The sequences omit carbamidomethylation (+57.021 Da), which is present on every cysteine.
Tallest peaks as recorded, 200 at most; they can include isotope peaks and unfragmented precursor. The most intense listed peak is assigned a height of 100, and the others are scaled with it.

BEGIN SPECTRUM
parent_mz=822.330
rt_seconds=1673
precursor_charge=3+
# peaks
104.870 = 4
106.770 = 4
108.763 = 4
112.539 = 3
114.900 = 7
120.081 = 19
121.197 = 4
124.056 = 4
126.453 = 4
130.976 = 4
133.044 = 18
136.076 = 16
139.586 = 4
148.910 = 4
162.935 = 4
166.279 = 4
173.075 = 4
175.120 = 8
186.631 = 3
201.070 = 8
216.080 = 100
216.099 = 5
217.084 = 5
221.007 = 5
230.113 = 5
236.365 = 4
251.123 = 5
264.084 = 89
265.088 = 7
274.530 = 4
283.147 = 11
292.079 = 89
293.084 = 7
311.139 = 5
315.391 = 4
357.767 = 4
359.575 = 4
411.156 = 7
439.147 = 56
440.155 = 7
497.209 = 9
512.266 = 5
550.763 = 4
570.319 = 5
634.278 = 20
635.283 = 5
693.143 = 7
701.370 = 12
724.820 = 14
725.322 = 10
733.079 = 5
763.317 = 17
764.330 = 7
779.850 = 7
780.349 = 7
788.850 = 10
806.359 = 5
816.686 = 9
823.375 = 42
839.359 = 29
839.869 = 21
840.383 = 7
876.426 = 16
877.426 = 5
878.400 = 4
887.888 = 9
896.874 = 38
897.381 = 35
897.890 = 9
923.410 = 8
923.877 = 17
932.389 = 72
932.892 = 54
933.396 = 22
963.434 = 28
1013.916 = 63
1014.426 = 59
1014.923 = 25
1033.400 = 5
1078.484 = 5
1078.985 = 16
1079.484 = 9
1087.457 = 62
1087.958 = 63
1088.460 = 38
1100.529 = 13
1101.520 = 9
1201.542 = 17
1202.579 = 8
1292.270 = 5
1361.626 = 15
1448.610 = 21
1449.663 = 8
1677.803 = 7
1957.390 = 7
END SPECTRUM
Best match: CMFYADTQSCTHSLQ[Deamidated]GQNCR [high]
Explained intensity: 66% | From protein: Thyroglobulin (TG, P01266) | Residues: 2154-2173 | Precursor neutral mass: 2463.968 Da | Order taken from the database: C1-M2, T7-Q8, S9-C10, T11-H12, S13-L14, G16-C19
Fragment matches: 175.120 [y1], 634.278 [y5], 763.317 [y6], 963.434 [y8], 1201.542 [y10], 1448.610 [y12], 839.359 [y14(2+)], 896.874 [y15(2+)], 932.389 [y16(2+)], 1013.916 [y17(2+)], 1087.457 [y18(2+)], 292.079 [b2], 439.147 [b3], 923.877 [y16-NH3(2+)], 133.044 [a1], 264.084 [a2], 411.156 [a3], 216.099 [internal QS], 217.084 [internal DT], 230.113 [internal TQ], 283.147 [internal FY-CO], 311.139 [internal FY], 120.081 [immonium F], 136.076 [immonium Y], 265.088 [a2 iso1], 293.084 [b2 iso1], 635.283 [y5 iso1], 897.381 [y15(2+) iso1], 897.890 [y15(2+) iso2], 932.892 [y16(2+) iso1], 933.396 [y16(2+) iso2], 1014.426 [y17(2+) iso1], 1014.923 [y17(2+) iso2], 1087.958 [y18(2+) iso1], 1088.460 [y18(2+) iso2]

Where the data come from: Origin (species): Homo sapiens. Peptides were produced with trypsin as the protease. The data were collected using HCD fragmentation.